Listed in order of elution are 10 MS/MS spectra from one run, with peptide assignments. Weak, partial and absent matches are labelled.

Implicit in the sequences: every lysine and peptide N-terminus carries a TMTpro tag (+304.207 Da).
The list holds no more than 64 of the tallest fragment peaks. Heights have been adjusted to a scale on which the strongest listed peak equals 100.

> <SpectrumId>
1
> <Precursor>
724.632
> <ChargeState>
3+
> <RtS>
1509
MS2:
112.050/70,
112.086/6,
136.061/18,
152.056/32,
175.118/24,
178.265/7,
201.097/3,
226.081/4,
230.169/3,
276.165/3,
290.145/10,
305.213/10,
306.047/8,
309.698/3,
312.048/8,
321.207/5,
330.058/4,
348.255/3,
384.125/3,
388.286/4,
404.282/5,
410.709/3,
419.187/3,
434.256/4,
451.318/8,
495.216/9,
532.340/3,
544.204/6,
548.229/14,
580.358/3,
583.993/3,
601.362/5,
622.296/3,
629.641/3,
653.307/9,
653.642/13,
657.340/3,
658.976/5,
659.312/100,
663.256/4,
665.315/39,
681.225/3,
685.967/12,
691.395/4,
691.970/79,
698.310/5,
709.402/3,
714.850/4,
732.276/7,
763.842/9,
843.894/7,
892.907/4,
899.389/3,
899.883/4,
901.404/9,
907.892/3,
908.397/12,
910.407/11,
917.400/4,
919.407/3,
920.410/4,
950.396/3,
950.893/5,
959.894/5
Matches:
1. VQS[Phospho]QEETRS[Phospho]DEEDR, probability 0.90
2. VQS[Phospho]QEET[Phospho]RSDEEDR, probability 0.10
Elemental formula: C73[13C]7H133N23[15N]2O41P2; Calculated mass: 2170.8742 Da; Backbone bonds with an ion: 8 of 13; Order not shown by the fragments: S3-E6, T7-S9
Peak identities for the leading candidate: 112.086 (imm R-NH3), 175.118 (y1+), 290.145 (y2+), 305.213 (whole tag), 404.282 (b1+), 419.187 (y3+), 495.216 (y8-H3PO4++), 532.340 (b2+), 544.204 (y8++), 548.229 (y4+), 601.362 (b3-H3PO4+), 663.256 (y5+), 691.970 (parent-H3PO4+++), 732.276 (y6-H3PO4+), 763.842 (b10-H3PO4++), 950.396 (b13-H3PO4++), 950.893 (b13-H3PO4++ 13C)

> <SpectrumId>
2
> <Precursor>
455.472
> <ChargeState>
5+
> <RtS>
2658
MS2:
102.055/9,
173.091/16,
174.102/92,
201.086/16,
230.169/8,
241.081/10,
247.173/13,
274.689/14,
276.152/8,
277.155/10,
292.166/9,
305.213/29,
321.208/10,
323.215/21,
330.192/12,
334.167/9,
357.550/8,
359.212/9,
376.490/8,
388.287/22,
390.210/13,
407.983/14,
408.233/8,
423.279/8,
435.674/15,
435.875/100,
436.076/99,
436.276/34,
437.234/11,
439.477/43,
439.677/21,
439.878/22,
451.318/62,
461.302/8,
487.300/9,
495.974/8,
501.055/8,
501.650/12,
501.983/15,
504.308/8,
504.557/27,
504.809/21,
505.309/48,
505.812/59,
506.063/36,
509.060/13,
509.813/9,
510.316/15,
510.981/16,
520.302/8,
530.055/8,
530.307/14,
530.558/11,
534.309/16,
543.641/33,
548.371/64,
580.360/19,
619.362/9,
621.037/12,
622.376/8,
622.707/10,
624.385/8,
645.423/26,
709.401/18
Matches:
1. RES[Phospho]SRPVKPPK, probability 0.80
2. RESS[Phospho]RPVKPPK, probability 0.15
Peak identities for the leading candidate: 102.055 (imm E), 274.689 (y2++), 305.213 (whole tag), 323.215 (y3++), 330.192 (b3-H3PO4++), 334.167 (b5+++), 435.875 (parent-H3PO4^5), 436.076 (parent-H3PO4^5 13C), 436.276 (parent-H3PO4^5 13C2), 451.318 (y1+), 543.641 (b8+++), 548.371 (y2+), 645.423 (y3+)

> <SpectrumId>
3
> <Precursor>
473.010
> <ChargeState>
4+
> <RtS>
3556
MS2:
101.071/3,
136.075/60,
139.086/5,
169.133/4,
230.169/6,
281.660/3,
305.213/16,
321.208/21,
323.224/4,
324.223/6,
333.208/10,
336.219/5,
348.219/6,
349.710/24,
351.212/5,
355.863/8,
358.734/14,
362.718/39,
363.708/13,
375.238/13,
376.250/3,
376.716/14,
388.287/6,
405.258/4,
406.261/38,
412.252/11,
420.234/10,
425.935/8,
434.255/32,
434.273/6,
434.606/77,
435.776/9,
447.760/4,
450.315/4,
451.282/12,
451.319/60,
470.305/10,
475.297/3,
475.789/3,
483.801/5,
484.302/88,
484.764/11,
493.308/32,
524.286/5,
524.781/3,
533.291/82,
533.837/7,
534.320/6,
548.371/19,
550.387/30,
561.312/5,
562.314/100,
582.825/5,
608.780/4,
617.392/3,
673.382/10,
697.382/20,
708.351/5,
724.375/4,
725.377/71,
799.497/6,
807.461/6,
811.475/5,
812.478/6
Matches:
1. EQYVPPRS[Phospho]PK, probability 0.98
Elemental formula: C70[13C]14H136N17[15N]4O25P; Calculated mass: 1888.0105 Da; Backbone bonds with an ion: 7 of 9; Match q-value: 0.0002; Order not shown by the fragments: P6-S8
Peak identities: 101.071 (imm Q), 136.075 (imm Y), 305.213 (whole tag), 351.212 (internal PPR), 355.863 (y6+++), 406.261 (a1+), 434.255 (b1+), 435.776 (y5-H3PO4++), 451.319 (y1+), 484.302 (y6-H3PO4++), 484.764 (y5++), 524.286 (y6-H2O++), 524.781 (y6-NH3++), 533.291 (y6++), 533.837 (y7-H3PO4++), 534.320 (a2+), 548.371 (y2+), 562.314 (b2+), 582.825 (y7++), 617.392 (y3-H3PO4+), 697.382 (a3+), 708.351 (b3-NH3+), 725.377 (b3+)

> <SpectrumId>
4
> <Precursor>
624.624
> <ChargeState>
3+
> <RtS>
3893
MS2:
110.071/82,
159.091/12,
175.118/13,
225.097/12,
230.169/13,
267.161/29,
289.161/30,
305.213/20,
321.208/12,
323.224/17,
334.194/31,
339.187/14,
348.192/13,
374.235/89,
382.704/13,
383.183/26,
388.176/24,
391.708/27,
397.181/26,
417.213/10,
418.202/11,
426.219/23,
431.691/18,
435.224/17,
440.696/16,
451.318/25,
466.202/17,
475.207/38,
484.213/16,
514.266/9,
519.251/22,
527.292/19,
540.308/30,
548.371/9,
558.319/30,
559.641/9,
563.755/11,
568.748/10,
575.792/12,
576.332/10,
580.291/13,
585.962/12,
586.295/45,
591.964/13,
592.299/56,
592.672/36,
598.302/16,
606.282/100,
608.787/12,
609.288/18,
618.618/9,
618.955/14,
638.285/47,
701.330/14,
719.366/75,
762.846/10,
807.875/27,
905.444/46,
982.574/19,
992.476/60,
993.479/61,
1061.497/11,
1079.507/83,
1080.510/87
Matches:
1. S[Phospho]PSHSSWLSTEGGR, probability 0.99
Elemental formula: C70[13C]7H120N21[15N]2O29P; Calculated mass: 1870.8535 Da; Backbone bonds with an ion: 10 of 13; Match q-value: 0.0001; Order not shown by the fragments: S1-S3
Peak identities: 110.071 (imm H), 159.091 (imm W), 175.118 (y1+), 225.097 (internal SH), 289.161 (y3+), 305.213 (whole tag), 348.192 (b4-H3PO4++), 388.176 (b4-H2O++), 391.708 (b5-H3PO4++), 397.181 (b4++), 418.202 (y4+), 431.691 (b5-H2O++), 435.224 (b6-H3PO4++), 440.696 (b5++), 475.207 (b6-H2O++), 484.213 (b6++), 519.251 (y5+), 558.319 (b3-H3PO4+), 591.964 (parent-H3PO4+++), 606.282 (y6+), 608.787 (y11++), 609.288 (y11++ 13C), 618.618 (parent-H2O+++), 618.955 (parent-H2O+++ 13C), 638.285 (b3-H2O+), 719.366 (y7+), 905.444 (y8+), 992.476 (y9+), 993.479 (y9+ 13C), 1061.497 (y10-H2O+), 1079.507 (y10+), 1080.510 (y10+ 13C)

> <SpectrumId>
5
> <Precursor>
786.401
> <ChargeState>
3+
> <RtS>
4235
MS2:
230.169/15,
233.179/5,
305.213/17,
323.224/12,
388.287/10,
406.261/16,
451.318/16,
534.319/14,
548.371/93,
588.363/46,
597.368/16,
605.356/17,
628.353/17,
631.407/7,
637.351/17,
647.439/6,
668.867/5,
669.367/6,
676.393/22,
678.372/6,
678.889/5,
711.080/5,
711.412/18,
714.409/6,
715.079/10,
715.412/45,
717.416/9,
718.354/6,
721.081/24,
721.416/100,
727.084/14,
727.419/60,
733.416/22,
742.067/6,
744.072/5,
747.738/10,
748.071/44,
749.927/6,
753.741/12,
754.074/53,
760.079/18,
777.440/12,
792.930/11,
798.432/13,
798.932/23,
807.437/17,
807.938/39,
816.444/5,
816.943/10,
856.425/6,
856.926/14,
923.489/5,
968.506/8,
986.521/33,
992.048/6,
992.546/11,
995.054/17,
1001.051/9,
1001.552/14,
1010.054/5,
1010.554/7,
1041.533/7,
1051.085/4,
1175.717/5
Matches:
1. TQAAGPSS[Phospho]PPRPPT[Phospho]PK, probability 0.85
2. TQAAGPS[Phospho]SPPRPPT[Phospho]PK, probability 0.10
Elemental formula: C85[13C]14H165N23[15N]4O34P2; Calculated mass: 2356.1839 Da; Backbone bonds with an ion: 9 of 15; Order not shown by the fragments: P6-S8, P9-R11, P12-T14
Peak identities for the leading candidate: 305.213 (whole tag), 406.261 (b1+), 451.318 (y1+), 534.319 (b2+), 548.371 (y2+), 588.363 (y8-H3PO4++), 605.356 (b3+), 631.407 (y3-H3PO4+), 637.351 (y8++), 668.867 (b11-H3PO4++), 669.367 (b11-H3PO4++ 13C), 676.393 (b4+), 733.416 (b5+), 753.741 (parent-H3PO4+++), 856.425 (b14-H3PO4++), 923.489 (y5+), 986.521 (b8-H3PO4+), 1175.717 (y8-H3PO4+)

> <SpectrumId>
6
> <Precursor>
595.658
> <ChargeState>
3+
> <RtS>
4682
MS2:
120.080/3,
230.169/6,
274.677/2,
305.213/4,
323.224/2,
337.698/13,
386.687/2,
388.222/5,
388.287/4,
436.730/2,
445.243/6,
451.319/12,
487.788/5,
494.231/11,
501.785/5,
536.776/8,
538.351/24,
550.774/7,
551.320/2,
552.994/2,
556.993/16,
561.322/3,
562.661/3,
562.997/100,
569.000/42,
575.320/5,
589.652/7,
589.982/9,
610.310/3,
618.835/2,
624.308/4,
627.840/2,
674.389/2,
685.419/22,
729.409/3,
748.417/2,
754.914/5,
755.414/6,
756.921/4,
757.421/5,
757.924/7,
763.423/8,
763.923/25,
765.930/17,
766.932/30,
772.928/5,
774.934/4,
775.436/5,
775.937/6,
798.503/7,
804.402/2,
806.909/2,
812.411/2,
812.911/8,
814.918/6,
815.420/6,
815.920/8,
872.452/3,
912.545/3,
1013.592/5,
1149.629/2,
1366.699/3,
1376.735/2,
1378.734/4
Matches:
1. SRGS[Phospho]TNLFSK, probability 0.85
2. S[Phospho]RGSTNLFSK, probability 0.15
Elemental formula: C62[13C]14H128N17[15N]4O25P; Calculated mass: 1783.9479 Da; Backbone bonds with an ion: 7 of 9; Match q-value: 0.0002; Order not shown by the fragments: S1-R2, G3-S4
Peak identities for the leading candidate: 120.080 (imm F), 274.677 (b2++), 305.213 (whole tag), 337.698 (b4-H3PO4++), 386.687 (b4++), 388.222 (b5-H3PO4++), 445.243 (b6-H3PO4++), 451.319 (y1+), 494.231 (b6++), 501.785 (b7-H3PO4++), 538.351 (y2+), 550.774 (b7++), 562.997 (parent-H3PO4+++), 575.320 (b8-H3PO4++), 589.652 (parent-H2O+++), 589.982 (parent-NH3+++), 610.310 (y8-H2O++), 618.835 (b9-H3PO4++), 624.308 (b8++), 674.389 (b4-H3PO4+), 685.419 (y3+), 775.436 (b5-H3PO4+), 798.503 (y4+), 912.545 (y5+), 1013.592 (y6+), 1149.629 (b8-H3PO4+)

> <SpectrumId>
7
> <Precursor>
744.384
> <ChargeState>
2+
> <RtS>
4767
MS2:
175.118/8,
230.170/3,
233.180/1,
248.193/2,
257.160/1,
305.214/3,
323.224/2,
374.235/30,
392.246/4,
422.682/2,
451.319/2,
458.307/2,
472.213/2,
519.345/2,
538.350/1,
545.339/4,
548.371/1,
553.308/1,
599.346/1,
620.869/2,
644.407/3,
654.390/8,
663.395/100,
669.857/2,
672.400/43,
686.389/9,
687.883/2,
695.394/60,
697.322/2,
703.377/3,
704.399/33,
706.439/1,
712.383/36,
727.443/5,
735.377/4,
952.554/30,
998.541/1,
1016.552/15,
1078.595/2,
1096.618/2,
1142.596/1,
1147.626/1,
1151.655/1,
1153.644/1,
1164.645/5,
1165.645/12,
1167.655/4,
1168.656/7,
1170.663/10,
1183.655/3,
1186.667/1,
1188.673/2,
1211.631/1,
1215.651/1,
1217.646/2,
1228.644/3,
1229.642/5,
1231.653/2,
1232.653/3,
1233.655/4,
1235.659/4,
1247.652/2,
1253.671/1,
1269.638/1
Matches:
1. S[Phospho]PQM[Oxidation]VSAIVR, probability 0.90
Elemental formula: C54[13C]7H108N15[15N]2O21PS; Calculated mass: 1486.7540 Da; Backbone bonds with an ion: 6 of 9; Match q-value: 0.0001; Order not shown by the fragments: P2-Q3, A7-V9
Peak identities: 175.118 (y1+), 257.160 (y2-NH3+), 305.214 (whole tag), 458.307 (y4+), 472.213 (b1+), 545.339 (y5+), 599.346 (b3-H3PO4+), 644.407 (y6+), 695.394 (parent-H3PO4++), 697.322 (b3+), 712.383 (parent-CH4SO++), 727.443 (y7-CH4SO+), 735.377 (parent-H2O++), 952.554 (y9-CH4SO+), 998.541 (y9-H2O+), 1016.552 (y9+)

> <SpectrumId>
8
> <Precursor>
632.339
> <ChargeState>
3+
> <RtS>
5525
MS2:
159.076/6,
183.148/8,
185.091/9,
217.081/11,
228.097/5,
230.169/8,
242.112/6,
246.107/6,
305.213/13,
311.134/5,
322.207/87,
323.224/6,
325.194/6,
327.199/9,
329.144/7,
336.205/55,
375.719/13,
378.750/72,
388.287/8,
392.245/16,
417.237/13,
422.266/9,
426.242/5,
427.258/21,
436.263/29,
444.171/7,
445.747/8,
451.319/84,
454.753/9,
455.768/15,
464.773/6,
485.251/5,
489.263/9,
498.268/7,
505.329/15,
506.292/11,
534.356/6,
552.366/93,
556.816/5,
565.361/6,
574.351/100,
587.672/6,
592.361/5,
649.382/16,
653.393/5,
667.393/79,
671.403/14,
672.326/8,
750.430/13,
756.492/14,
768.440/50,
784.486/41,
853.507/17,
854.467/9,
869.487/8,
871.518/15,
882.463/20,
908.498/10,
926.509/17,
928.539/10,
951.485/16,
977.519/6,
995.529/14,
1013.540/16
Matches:
1. SLS[Phospho]PLSGTTDTK, probability 0.98
Elemental formula: C66[13C]14H138N15[15N]4O30P; Calculated mass: 1893.9946 Da; Backbone bonds with an ion: 10 of 11; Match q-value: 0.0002; Order not shown by the fragments: P4-L5
Peak identities: 159.076 (internal GT), 217.081 (internal TD), 228.097 (internal SGT-H2O), 246.107 (internal SGT), 305.213 (whole tag), 325.194 (y3-H2O++), 375.719 (y4-H2O++), 392.245 (b1+), 426.242 (y5-H2O++), 451.319 (y1+), 454.753 (y6-H2O++), 498.268 (y7-H2O++), 505.329 (b2+), 534.356 (y2-H2O+), 552.366 (y2+), 574.351 (b3-H3PO4+), 649.382 (y3-H2O+), 667.393 (y3+), 671.403 (b4-H3PO4+), 672.326 (b3+), 750.430 (y4-H2O+), 768.440 (y4+), 784.486 (b5-H3PO4+), 854.467 (a5+), 869.487 (y5+), 871.518 (b6-H3PO4+), 882.463 (b5+), 908.498 (y6-H2O+), 926.509 (y6+), 928.539 (b7-H3PO4+), 951.485 (b6-H2O+), 995.529 (y7-H2O+), 1013.540 (y7+)

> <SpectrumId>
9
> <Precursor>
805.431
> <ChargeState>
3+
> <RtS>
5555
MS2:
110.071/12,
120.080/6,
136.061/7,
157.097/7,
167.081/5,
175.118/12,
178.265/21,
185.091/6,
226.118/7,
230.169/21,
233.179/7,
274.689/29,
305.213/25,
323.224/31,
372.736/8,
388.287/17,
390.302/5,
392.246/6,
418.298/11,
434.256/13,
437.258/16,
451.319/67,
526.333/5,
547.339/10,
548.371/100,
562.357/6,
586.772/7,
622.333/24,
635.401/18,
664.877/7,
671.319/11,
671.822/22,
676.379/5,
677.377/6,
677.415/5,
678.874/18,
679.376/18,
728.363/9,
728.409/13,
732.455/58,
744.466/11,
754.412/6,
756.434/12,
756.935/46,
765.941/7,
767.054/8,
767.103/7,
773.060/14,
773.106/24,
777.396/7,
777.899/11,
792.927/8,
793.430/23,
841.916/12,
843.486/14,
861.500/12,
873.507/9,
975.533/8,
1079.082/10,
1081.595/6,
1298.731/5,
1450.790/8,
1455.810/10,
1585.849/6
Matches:
1. TRLS[Phospho]EPGTDLVEPSPK, probability 0.95
Elemental formula: C90[13C]14H175N22[15N]4O36P; Calculated mass: 2413.2751 Da; Backbone bonds with an ion: 7 of 15; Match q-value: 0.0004; Order not shown by the fragments: T1-R2, L3-D9, L10-V11
Peak identities: 157.097 (internal PS-CO), 167.081 (internal PS-H2O), 185.091 (internal PS), 274.689 (y2++), 305.213 (whole tag), 372.736 (b4-H3PO4++), 437.258 (b5-H3PO4++), 451.319 (y1+), 548.371 (y2+), 562.357 (b2+), 622.333 (b9-H3PO4++), 635.401 (y3+), 664.877 (y10-H2O++), 671.319 (b9++), 678.874 (b10-H3PO4++), 679.376 (b10-H3PO4++ 13C), 728.409 (b11-H3PO4++), 732.455 (y4+), 744.466 (b4-H3PO4+), 777.396 (b11++), 777.899 (b11++ 13C), 792.927 (b12-H3PO4++), 841.916 (b12++), 843.486 (y5-H2O+), 861.500 (y5+), 873.507 (b5-H3PO4+), 1455.810 (b11-H3PO4+)

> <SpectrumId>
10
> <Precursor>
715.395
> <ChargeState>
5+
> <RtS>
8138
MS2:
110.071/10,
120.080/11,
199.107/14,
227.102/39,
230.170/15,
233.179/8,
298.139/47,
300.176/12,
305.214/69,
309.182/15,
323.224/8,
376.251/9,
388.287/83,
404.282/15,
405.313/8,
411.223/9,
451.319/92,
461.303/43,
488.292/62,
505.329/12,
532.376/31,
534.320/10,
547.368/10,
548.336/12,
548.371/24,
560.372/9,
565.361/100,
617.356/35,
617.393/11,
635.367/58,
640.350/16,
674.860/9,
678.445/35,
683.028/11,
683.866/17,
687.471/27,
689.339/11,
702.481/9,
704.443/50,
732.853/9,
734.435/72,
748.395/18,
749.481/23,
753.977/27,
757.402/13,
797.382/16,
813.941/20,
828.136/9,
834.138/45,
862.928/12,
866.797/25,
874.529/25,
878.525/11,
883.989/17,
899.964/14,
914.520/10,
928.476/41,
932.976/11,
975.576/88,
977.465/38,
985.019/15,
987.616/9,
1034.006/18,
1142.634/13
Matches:
1. AGTTVPES[Phospho]IHSFIGDGLVKPEALNK, probability 0.95
Elemental formula: C139[13C]21H262N33[15N]6O49P; Calculated mass: 3571.9473 Da; Backbone bonds with an ion: 16 of 24; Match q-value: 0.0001; Order not shown by the fragments: G2-T3, P6-H10, F12-I13, G14-G16
Peak identities: 110.071 (imm H), 120.080 (imm F), 199.107 (internal PE-CO), 227.102 (internal PE), 298.139 (internal PEA), 305.214 (whole tag), 376.251 (b1+), 411.223 (internal PEAL), 451.319 (y1+), 488.292 (y6++), 532.376 (internal VK), 534.320 (b3+), 548.336 (y2-NH3+), 565.361 (y2+), 617.356 (b4-H2O+), 635.367 (b4+), 640.350 (b10-H3PO4++), 678.445 (y3+), 683.866 (b11-H3PO4++), 689.339 (b10++), 702.481 (internal GLVK), 704.443 (y7++), 732.853 (b11++), 734.435 (b5+), 749.481 (y4+), 753.977 (y8++), 757.402 (b12-H3PO4++), 797.382 (b12-H2O++), 813.941 (b13-H3PO4++), 862.928 (b13++), 866.797 (b19+++), 878.525 (y5+), 899.964 (b15-H3PO4++), 928.476 (b16-H3PO4++), 975.576 (y6+), 977.465 (b16++), 985.019 (b17-H3PO4++), 1034.006 (b17++), 1142.634 (b9-H3PO4+)

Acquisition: Sample conditions: fraction: 1. Digestion protease: trypsin. Fragmentation: HCD.